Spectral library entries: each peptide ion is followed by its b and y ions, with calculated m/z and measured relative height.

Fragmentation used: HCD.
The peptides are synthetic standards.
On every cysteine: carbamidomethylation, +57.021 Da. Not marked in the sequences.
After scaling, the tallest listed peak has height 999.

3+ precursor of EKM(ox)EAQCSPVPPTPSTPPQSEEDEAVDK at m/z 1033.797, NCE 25
147.113	6	y1+
262.140	18	y2+
361.208	8	y3+
432.245	7	y4+
490.694	2	b8++
534.223	5	b4+
539.221	6	b9++
561.288	9	y5+
575.249	2	y10++
588.755	15	b10++
605.260	10	b5+
623.775	5	y11++
637.281	14	b11++
672.302	260	y12++
676.315	7	y6+
685.808	3	b12++
722.826	27	y13++
733.319	10	b6+
736.331	37	b13++
805.357	5	y7+
814.868	158	y15++
828.374	6	b15++
865.392	7	y16++
878.898	34	b16++
893.349	12	b7+
913.918	14	y17++
934.400	3	y8+
962.445	999	y18++
980.381	23	b8+
1011.979	2	y19++
1021.432	10	y9+
1039.980	2	b19++
1060.505	18	y20++
1104.021	23	y21++
1149.491	6	y10+
1176.502	340	b10+
1184.036	9	y22++
1246.543	26	y11+
1248.066	6	y23++
1273.555	3	b11+
1334.573	3	b24++
1343.596	115	y12+
1370.092	2	b25++
1370.608	2	b12+
1444.644	9	y13+
1471.656	49	b13+
1531.676	2	y14+
1628.729	47	y15+
1756.788	21	b16+
1826.829	9	y17+
1923.882	8	y18+

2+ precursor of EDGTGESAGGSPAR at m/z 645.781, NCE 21
175.119	68	y1+
245.077	71	b2+
246.156	14	y2+
302.098	57	b3+
343.209	448	y3+
403.146	167	b4+
430.241	160	y4+
444.712	28	y10++
460.167	60	b5+
487.262	234	y5+
495.236	65	y11++
523.747	318	y12++
544.284	999	y6+
581.260	56	y13++
589.210	221	b6+
615.321	463	y7+
676.242	81	b7+
702.353	966	y8+
747.279	133	b8+
804.301	46	b9+
831.396	190	y9+
861.322	30	b10+
888.417	493	y10+
948.354	76	b11+
989.465	60	y11+
1046.486	89	y12+
1116.444	20	b13+
1161.513	7	y13+

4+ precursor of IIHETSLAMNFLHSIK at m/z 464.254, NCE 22
147.113	34	y1+
227.175	30	b2+
297.666	29	b5++
330.513	34	y8+++
341.182	41	b6++
347.229	38	y3+
354.192	162	y9+++
364.234	16	b3+
372.724	10	y6++
391.886	57	y10+++
397.724	35	b7++
429.745	160	y7++
433.243	27	b8++
484.288	61	y4+
493.277	31	b4+
495.265	471	y8++
530.784	999	y9++
543.280	97	y14+++
580.975	208	y15+++
587.326	200	y10++
594.325	40	b5+
597.372	44	y5+
630.842	68	y11++
681.357	319	b6+
681.366	319	y12++
744.440	31	y6+
745.887	20	y13++
794.441	52	b7+
858.483	52	y7+
865.478	35	b8+